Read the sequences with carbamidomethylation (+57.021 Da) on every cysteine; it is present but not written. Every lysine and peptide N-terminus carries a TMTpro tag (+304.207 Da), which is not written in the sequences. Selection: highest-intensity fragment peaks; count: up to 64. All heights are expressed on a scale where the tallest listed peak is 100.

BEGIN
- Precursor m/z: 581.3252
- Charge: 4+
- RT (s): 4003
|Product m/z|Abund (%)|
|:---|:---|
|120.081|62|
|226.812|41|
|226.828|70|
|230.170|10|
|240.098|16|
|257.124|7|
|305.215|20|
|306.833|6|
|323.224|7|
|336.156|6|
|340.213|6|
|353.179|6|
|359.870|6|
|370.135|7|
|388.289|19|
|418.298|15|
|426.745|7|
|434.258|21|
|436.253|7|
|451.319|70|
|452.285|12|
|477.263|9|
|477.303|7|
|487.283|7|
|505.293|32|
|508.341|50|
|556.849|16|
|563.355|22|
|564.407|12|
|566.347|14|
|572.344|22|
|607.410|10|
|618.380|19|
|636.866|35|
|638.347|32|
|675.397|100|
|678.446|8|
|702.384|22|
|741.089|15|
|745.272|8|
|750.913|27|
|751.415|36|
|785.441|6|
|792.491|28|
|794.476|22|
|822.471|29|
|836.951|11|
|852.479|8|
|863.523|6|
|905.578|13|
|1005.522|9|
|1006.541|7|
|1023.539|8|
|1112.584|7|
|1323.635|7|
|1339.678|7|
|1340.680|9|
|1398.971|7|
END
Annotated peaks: 120.081 -> immonium F | 305.215 -> intact tag | 434.258 -> b1 | 451.319 -> y1 | 477.303 -> a2 | 487.283 -> b2-18 | 505.293 -> b2 | 556.849 -> y4(2+) | 566.347 -> y2 | 618.380 -> b3 | 636.866 -> y5(2+) | 675.397 -> b4 | 702.384 -> y6(2+) | 750.913 -> y7(2+) | 751.415 -> y7(2+) 13C | 794.476 -> a5 | 822.471 -> b5
Best match: EALGFPMCNKDK, confident
Modified residues: only the fixed ones; Monoisotopic mass: 2321.2693 Da; Mass error: +1.0 ppm; Bond coverage: 10 of 11; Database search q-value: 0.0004; Measured neutral mass: 2321.272 Da
Likely interfering peptide: FADLTGNNVGK/3 at m/z 582.00, with 508.341 -> y2 | 607.410 -> y3 | 638.347 -> b3 | 852.479 -> b5 | 1023.539 -> b7

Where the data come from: Protease for the digest: trypsin. The experiment used Orbitrap Fusion Lumos as its mass spectrometer.